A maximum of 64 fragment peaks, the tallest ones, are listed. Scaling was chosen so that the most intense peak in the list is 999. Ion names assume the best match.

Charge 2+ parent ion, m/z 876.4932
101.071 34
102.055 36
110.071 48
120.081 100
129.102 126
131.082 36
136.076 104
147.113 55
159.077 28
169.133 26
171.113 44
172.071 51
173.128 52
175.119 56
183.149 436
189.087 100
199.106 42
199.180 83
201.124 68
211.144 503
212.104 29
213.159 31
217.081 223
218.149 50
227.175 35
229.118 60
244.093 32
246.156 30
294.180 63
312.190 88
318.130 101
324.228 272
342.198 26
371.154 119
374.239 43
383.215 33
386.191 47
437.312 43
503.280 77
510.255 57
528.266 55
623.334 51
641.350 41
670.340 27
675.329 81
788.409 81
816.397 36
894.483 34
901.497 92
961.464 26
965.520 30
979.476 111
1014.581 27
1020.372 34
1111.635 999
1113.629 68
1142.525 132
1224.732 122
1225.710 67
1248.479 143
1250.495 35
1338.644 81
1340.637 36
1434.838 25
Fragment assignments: y1 +K at 147.113, y2 +A at 218.149, y4 +GV at 374.239, y5 +E at 503.280, y7 +GD at 675.329, y8 +I at 788.409, y9 +L at 901.497, y10 +I at 1014.581, y11 +P at 1111.635, b2 +SE at 217.081, b3 +T at 318.130, b5 +PI at 528.266, b6 +L at 641.350, y1-H2O at 129.102, y2-NH3 at 201.124, b5-H2O at 510.255, b6-H2O at 623.334, a2 at 189.087, int IG at 171.113, int PI-CO at 183.149, int TP at 199.106, int IL-CO at 199.180, int PI at 211.144, int IL at 227.175, int TPI-H2O at 294.180, int TPI at 312.190, int PIL at 324.228, int ILPI at 437.312, imm E at 102.055
Leading candidate: SETPILPILIGDEGVAK (high, 99%)
Mods: none
Elemental formula: C79H134N18O26
Theoretical neutral mass: 1750.9717 Da
Mass error: +0.1 ppm
Explained intensity: 67%
Backbone bonds with an ion: 12 of 16
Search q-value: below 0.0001
Protein: 8-amino-7-oxononanoate synthase 1 (kbl, O31777)
Residues: 318-334
Stretches of unproven order: S1-E2, P4-I5, G11-D12, G14-V15

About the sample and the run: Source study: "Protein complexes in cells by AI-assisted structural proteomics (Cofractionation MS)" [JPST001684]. Material from Bacillus subtilis subsp. subtilis str. 168 was analysed. Recorded for this sample: strain: 168. The peptides result from digestion with trypsin. Spectra from Q Exactive.